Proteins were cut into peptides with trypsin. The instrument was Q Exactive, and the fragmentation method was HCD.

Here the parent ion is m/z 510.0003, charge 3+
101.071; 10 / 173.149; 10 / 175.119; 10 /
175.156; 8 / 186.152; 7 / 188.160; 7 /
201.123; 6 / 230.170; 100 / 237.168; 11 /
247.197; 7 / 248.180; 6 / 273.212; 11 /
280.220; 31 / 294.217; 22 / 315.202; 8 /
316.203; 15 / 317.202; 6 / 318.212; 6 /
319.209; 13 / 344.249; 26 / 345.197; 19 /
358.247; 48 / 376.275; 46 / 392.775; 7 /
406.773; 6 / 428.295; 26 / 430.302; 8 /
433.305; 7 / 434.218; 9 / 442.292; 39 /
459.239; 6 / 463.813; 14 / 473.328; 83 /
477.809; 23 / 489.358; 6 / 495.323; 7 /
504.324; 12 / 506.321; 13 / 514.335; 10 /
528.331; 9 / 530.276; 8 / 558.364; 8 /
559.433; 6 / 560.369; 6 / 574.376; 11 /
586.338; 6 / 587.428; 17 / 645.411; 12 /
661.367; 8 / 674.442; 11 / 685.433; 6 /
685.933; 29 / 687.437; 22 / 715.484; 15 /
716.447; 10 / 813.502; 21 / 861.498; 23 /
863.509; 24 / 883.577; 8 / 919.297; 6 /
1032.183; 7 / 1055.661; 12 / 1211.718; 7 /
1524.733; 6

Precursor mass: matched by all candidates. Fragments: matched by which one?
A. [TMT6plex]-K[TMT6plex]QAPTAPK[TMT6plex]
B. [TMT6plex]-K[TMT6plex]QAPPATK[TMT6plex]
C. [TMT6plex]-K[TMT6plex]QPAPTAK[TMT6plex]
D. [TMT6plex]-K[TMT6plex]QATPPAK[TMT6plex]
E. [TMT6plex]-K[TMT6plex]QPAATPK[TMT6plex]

E, i.e. [TMT6plex]-K[TMT6plex]QPAATPK[TMT6plex]. b and y ions matched: 13 for A, 9 for B, 11 for C, 6 for D and 17 for E.

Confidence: very high, 99%
Annotated peaks:
230.170 → intact tag
473.328 → y2
358.247 → b2^2
376.275 → y1
442.292 → b4^2
477.809 → b5^2
294.217 → b1^2
813.502 → y6
587.428 → b1
715.484 → b2
504.324 → parent-17^3
645.411 → y4
1055.661 → b6
237.168 → y2^2
574.376 → y3
101.071 → Imm-Q
716.447 → y5
528.331 → b6^2
883.577 → b4
559.433 → a1
406.773 → b3^2